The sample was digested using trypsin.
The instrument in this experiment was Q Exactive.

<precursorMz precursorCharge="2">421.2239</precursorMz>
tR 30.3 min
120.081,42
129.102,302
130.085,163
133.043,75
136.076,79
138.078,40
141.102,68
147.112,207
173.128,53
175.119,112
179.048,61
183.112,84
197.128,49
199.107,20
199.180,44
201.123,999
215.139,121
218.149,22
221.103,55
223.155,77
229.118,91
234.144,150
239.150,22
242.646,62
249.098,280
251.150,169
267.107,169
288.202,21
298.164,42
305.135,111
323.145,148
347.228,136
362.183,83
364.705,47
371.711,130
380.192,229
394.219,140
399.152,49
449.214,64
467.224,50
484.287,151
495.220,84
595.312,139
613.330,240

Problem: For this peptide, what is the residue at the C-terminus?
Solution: Lysine (K)

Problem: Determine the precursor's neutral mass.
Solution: Evaluating 2 × (m/z − 1.00728) gives 840.433 Da.

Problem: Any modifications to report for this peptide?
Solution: Negative.

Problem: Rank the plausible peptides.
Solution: {"DLEHLSK": 0.99}

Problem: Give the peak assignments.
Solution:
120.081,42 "?"
129.102,302 "y1-H2O"
130.085,163 "y1-NH3"
133.043,75 "?"
136.076,79 "?"
138.078,40 "?"
141.102,68 "?"
147.112,207 "y1"
173.128,53 "?"
175.119,112 "?"
179.048,61 "?"
183.112,84 "?"
197.128,49 "?"
199.107,20 "?"
199.180,44 "?"
201.123,999 "a2"
215.139,121 "?"
218.149,22 "?"
221.103,55 "?"
223.155,77 "internal HL-CO"
229.118,91 "b2"
234.144,150 "y2"
239.150,22 "?"
242.646,62 "y4(2+)"
249.098,280 "internal EH-H2O"
251.150,169 "internal HL"
267.107,169 "internal EH"
288.202,21 "?"
298.164,42 "y5-H2O(2+)"
305.135,111 "?"
323.145,148 "?"
347.228,136 "y3"
362.183,83 "internal LEH-H2O"
364.705,47 "?"
371.711,130 "?"
380.192,229 "internal LEH"
394.219,140 "?"
399.152,49 "?"
449.214,64 "?"
467.224,50 "a4"
484.287,151 "y4"
495.220,84 "b4"
595.312,139 "?"
613.330,240 "y5"

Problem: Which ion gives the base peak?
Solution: m/z 201.123 is assigned as a2, that is, the first 2 residues (DL), charge 1+, minus CO.

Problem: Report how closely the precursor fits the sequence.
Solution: The theoretical m/z is 421.2243, which gives an error of -1.1 ppm.

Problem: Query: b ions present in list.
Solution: b2 and b4.

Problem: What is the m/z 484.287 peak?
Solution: It is y4 at m/z 484.287: the last 4 residues (HLSK), charge 1+.